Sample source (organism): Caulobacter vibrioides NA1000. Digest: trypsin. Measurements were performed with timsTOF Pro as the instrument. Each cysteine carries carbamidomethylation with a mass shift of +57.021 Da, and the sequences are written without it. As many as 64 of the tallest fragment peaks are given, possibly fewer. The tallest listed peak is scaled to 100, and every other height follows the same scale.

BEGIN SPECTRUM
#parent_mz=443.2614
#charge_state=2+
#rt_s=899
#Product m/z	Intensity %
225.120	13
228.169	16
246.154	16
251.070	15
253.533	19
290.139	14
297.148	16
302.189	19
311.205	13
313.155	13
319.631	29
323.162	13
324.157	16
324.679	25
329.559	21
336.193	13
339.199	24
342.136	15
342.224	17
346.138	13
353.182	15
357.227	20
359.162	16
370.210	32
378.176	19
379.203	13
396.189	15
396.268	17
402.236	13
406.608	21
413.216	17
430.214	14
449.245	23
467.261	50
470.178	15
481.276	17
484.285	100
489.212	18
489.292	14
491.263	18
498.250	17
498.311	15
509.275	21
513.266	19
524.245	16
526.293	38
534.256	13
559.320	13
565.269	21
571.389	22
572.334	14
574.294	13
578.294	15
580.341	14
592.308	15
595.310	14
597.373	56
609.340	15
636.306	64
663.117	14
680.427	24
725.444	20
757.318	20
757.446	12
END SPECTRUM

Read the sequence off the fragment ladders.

Neutral precursor mass: 884.508 Da, from m/z 443.2614 at charge 2+.

Beginning at a proton (1.007), read the b ions from the N-terminus:
b2 228.169: +227.162 = a gap consistent with K + V
b4 484.285: +256.116 = maybe Q + Q
b5 597.373: +113.088 = L/I
b6 725.444: +128.071 = Q
Remaining mass between the last b ion and MH+ - H2O: 142.06 = maybe A + A

That gives {227.162}{256.116}LQ{142.06}; these steps do not settle the rest. Leu and Ile weigh the same, so both are written L.

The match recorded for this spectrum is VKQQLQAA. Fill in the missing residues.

Gap 227.162 -> VK (227.163)
Gap 256.116 -> QQ (256.117)
Gap 142.06 -> AA (142.074)
Whole peptide: calculated 884.508 Da, measured 884.508.

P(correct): 90%
Fragment ions: 228.17 b(2); 339.20 b(3)-NH3; 370.21 internal-QQL; 402.24 y(4); 467.26 b(4)-NH3; 484.29 b(4); 513.27 y(5)-NH3; 580.34 b(5)-NH3; 597.37 b(5); 725.44 b(6)